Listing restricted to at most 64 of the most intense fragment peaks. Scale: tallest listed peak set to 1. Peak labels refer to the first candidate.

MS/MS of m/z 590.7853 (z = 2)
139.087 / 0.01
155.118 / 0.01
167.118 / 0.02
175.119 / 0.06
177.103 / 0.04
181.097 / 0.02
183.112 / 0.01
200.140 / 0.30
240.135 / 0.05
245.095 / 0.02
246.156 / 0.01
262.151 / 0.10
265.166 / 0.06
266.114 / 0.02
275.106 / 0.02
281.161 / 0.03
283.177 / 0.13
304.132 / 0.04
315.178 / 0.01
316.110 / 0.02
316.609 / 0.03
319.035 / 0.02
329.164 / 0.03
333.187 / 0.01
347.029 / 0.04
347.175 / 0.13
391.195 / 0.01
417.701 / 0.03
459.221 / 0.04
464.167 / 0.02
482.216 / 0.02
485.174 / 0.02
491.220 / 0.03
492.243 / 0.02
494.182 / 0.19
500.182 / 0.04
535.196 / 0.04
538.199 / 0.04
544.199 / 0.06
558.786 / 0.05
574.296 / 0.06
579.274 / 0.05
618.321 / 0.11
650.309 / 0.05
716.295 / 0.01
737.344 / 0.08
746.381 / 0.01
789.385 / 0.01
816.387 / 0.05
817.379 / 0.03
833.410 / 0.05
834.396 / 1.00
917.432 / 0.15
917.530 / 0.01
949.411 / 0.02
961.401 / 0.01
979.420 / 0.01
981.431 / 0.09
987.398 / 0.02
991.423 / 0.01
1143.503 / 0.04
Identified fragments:
ion	m/z
y8	834.396
b2	200.140
y9-64	917.432
b3-64	283.177
b3	347.175
y2	262.151
y9	981.431
y7	737.344
y1	175.119
y5	579.274
y6	650.309
parent-64^2	558.786
y8-18	816.387
y9-64^2	459.221
y9^2	491.220
b3-18	329.164
y8^2	417.701
y9-18^2	482.216
int(M(ox)P)	245.095
y4	492.243
b2-17	183.112
y3	391.195
Top hit: AKM(ox)PSASTESR
Confidence in the match: 99%
Also possible: none close
PTMs: oxidation on M3
Chemical formula: C46H81N15O19S
Calculated monoisotopic mass: 1179.5554 Da
Matched intensity: 66%
Backbone bonds with an ion: 9 of 10
From protein: E3 ubiquitin-protein ligase UHRF2 (Uhrf2, Q7TMI3)
Protein positions: 414-424
Protein's organism: Mus musculus

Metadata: Sample origin: Mus musculus. Conditions of this sample: strain: AML12; material: hepatocyte cell line cells; genotype: doxycycline-inducible Uhrf2-BioID; treatment: doxycycline + MG-132; dose: doxycycline 10 ug/ml, MG-132 5 uM; medium: DMEM, 10% FBS, 1% penicillin/streptomycin, 50 uM biotin; extract: streptavidin pull-down of biotinylated proteins. The protein sample was treated with trypsin for digestion. Mass spectrometer: Q Exactive HF.